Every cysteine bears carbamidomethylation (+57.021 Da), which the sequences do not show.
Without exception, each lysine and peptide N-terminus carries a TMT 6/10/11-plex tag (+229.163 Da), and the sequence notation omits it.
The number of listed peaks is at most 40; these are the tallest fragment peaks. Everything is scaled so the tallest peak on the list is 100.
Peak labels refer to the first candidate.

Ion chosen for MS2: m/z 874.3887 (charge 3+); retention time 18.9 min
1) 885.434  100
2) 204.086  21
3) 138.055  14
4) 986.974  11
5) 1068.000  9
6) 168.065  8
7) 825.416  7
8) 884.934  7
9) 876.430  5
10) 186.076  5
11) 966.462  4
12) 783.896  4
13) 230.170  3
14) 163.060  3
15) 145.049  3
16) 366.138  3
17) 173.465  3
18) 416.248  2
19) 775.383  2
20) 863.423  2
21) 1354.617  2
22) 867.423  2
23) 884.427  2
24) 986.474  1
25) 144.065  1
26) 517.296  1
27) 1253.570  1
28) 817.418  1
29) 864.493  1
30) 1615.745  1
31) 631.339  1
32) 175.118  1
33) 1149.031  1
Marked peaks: ox HexNAc fragment = 138.055 | ox HexNAc fragment = 144.065 | ox HexNAc-2H2O = 168.065 | y1 = 175.118 | ox HexNAc-H2O = 186.076 | ox HexNAc = 204.086 | cleaved tag = 230.170 | ox HexHexNAc = 366.138 | b1 = 416.248 | b2 = 517.296 | b4 = 631.339 | Y0(2+) = 783.896 | b5 = 817.418 | Y1(2+) = 885.434 | Y2(2+) = 986.974 | Y3(2+) = 1068.000 | Y4(2+) = 1149.031
Best candidate: WTGGWSATN[+1054.3700]TTR - 0.90
Chemical formula: C106[13C]4H170N21[15N]O51 | Bonds covered: 5 of 11 | From protein: Serine-type peptidase-like protein (CTHT_0045610, G0S9E9) | Position in protein: 453-464 | Order not shown by the fragments: S6-T11

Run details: The sample analysed here came from Thermochaetoides thermophila. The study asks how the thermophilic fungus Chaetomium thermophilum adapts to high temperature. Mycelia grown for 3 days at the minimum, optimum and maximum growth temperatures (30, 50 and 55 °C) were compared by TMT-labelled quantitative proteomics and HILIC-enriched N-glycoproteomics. The sample: strain: CGMCC 3.17990; material: mycelium; medium: CCM medium; time: 3 days growth; temperature: 30, 50 and 55 °C mixed in one TMT set; fraction: 5. Cleaved with trypsin. MS2 spectra: HCD, acquired on Q Exactive Plus.